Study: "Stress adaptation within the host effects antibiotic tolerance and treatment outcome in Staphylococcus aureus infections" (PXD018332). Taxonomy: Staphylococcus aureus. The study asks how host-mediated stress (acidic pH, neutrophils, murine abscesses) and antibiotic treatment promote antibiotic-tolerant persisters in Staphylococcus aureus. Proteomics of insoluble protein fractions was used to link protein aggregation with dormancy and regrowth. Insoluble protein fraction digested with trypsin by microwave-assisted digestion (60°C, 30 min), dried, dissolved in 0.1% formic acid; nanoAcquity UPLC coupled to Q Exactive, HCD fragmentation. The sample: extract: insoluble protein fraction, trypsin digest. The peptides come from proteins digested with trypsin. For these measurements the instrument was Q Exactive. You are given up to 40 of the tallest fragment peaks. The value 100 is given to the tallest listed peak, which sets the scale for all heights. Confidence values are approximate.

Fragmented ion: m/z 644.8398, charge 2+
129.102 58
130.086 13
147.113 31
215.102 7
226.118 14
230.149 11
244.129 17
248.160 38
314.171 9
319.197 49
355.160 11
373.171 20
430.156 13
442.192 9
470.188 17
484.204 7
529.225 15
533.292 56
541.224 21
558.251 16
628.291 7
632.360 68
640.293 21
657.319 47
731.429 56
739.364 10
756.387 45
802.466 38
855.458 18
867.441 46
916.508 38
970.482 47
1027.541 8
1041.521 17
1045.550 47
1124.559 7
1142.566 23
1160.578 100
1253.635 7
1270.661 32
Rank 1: KDENAVVVDATK, probability 0.99
Chemical formula: C54H93N15O21; Monoisotopic mass: 1287.6670 Da; Precursor mass error: -1.5 ppm; Share of listed intensity explained: 89%; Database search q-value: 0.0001; Protein match: UDP-N-acetylglucosamine 1-carboxyvinyltransferase 1 (murA1, Q931H5); Position in protein: 69-80; Neutral mass: 1287.665 Da; Order not shown by the fragments: none
Assigned peaks: 1160.58 is y11; 632.36 is y6; 129.10 is y1-H2O; 533.29 is y5; 731.43 is y7; 319.20 is y3; 657.32 is b6; 970.48 is b9; 1045.55 is y10; 756.39 is b7; 802.47 is y8; 916.51 is y9; 248.16 is y2; 147.11 is y1; 1142.57 is b11; 541.22 is b5-NH3; 640.29 is b6-NH3; 373.17 is b3; 855.46 is b8; 244.13 is b2; 1041.52 is b10; 470.19 is b4-NH3; 558.25 is b5; 226.12 is b2-H2O; 430.16 is DENA internal; 130.09 is y1-NH3; 355.16 is b3-H2O; 230.15 is y2-H2O; 739.36 is b7-NH3; 314.17 is VVD internal; 1027.54 is y10-H2O; 1124.56 is b11-H2O; 215.10 is VD internal